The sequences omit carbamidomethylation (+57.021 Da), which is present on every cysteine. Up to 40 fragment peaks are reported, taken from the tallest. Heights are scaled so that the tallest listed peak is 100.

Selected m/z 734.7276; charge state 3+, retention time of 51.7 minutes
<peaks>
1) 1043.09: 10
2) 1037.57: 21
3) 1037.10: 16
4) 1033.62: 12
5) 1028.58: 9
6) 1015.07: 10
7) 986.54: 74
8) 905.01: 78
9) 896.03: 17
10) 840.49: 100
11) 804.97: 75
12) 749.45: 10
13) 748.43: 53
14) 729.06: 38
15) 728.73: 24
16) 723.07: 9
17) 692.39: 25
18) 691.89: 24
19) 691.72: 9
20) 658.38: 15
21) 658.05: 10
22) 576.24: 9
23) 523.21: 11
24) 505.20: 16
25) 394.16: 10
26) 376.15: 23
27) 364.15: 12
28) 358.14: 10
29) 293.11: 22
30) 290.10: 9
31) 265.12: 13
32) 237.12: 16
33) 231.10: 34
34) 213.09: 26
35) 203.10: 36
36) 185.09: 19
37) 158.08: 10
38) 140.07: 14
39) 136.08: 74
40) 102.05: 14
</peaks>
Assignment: ETYEALLARFPNLRFAYK - 90%
Chemical formula: C104H156N26O27
Calculated mass: 2201.1633 Da
Precursor error: -1.1 ppm
Intensity explained: 79%
Backbone bonds with an ion: 6 of 17
Protein: Structural maintenance of chromosomes protein 2 (SMC2, O95347)
Measured neutral mass: 2201.161 Da
Peak identities: 840.49 [y14^2], 905.01 [y15^2], 804.97 [y13^2], 136.08 [imm. Y], 986.54 [y16^2], 748.43 [y12^2], 729.06 [precursor-NH3^3], 203.10 [a2], 231.10 [b2], 213.09 [b2-H2O], 692.39 [y11^2 13C], 691.89 [y11^2], 728.73 [precursor-H2O^3], 376.15 [b3-H2O], 293.11 [internal YE], 237.12 [internal TY-CO], 505.20 [b4-H2O], 102.05 [a1], 265.12 [internal TY], 364.15 [internal YEA], 523.21 [b4], 394.16 [b3], 576.24 [b5-H2O]

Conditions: Organism(s): Homo sapiens. Enzyme: trypsin. How were the ions fragmented? By HCD.